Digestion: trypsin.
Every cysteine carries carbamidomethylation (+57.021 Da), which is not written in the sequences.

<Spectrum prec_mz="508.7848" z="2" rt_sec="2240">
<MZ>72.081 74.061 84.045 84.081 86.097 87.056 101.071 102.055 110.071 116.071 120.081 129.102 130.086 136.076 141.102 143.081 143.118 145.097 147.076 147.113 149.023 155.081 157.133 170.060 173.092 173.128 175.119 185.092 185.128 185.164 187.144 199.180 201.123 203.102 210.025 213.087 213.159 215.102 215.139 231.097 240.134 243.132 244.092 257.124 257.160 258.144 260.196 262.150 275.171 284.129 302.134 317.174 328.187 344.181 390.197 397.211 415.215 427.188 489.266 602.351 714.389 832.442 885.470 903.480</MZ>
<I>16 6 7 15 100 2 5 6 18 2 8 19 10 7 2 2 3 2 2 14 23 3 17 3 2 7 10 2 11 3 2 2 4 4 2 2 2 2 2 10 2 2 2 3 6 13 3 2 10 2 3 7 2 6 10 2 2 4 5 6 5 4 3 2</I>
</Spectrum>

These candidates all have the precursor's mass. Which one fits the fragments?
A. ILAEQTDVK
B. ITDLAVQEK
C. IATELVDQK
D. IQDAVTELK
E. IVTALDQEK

Final answer: C, IATELVDQK. Matched b and y ions: 2 for A, 3 for B, 9 for C, 3 for D and 3 for E.

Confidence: almost certain, 99%
Matched peaks: 72.081 [imm(V)], 74.061 [imm(T)], 84.045 [imm(E-H2O)], 84.081 [imm(K-NH3)], 86.097 [imm(L/I)], 101.071 [imm(Q)], 102.055 [imm(E)], 129.102 [y1-H2O], 130.086 [y1-NH3], 145.097 [int(AT-CO)], 147.113 [y1], 155.081 [int(AT-H2O)], 157.133 [a2], 173.092 [int(AT)], 185.128 [b2], 185.164 [int(LV-CO)], 203.102 [int(TE-CO)], 213.087 [int(TE-H2O)], 213.159 [int(LV)], 215.102 [int(VD)], 215.139 [int(EL-CO)], 231.097 [int(TE)], 243.132 [int(EL)], 244.092 [int(DQ)], 257.160 [y2-H2O], 258.144 [y2-NH3], 275.171 [y2], 302.134 [int(ATE)], 328.187 [int(LVD)], 344.181 [int(TEL)], 390.197 [y3], 397.211 [b4-H2O], 415.215 [b4], 489.266 [y4], 602.351 [y5], 832.442 [y7], 885.470 [y8-H2O], 903.480 [y8]